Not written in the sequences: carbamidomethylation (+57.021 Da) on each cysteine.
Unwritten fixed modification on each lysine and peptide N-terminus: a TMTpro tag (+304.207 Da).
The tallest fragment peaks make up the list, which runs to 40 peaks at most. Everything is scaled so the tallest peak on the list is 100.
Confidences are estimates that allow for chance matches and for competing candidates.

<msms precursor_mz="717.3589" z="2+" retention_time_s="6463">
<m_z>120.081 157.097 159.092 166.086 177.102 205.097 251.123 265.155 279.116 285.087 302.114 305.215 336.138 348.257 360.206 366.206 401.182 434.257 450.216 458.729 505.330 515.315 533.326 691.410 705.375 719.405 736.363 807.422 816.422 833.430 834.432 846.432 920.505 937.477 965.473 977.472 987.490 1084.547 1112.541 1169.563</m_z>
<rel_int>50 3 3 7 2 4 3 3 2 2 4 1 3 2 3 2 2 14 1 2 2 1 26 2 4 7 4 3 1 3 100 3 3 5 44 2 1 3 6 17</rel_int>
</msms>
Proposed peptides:
  EVWDMFGVF (confidence 99%)
Modifications: only the fixed ones
Calculated mass: 1432.7022 Da
Precursor error: +0.8 ppm
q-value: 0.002
Neutral mass: 1432.703 Da
Fragment assignments:
166.086  y1
265.155  y2
434.257  b1
533.326  b2
719.405  b3
834.432  b4
965.473  b5
1112.541  b6
1169.563  b7
515.315  b2-H2O
816.422  b4-H2O
505.330  a2
691.410  a3
937.477  a5
1084.547  a6
157.097  int GV
177.102  int FG-CO
205.097  int FG
251.123  int MF-CO
279.116  int MF
302.114  int WD
336.138  int MFG
401.182  int VWD
120.081  imm F
159.092  imm W
305.215  cleaved tag

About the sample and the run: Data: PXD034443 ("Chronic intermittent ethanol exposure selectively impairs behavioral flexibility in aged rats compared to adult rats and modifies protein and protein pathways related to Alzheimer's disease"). Biological source: Rattus norvegicus. Conditions of this sample: material: hippocampus; time: aged (70 weeks old at start); tmt mix: ethanol gavage and water gavage rats; fraction: 7. For digestion, trypsin was used. Instrument: Q Exactive HF.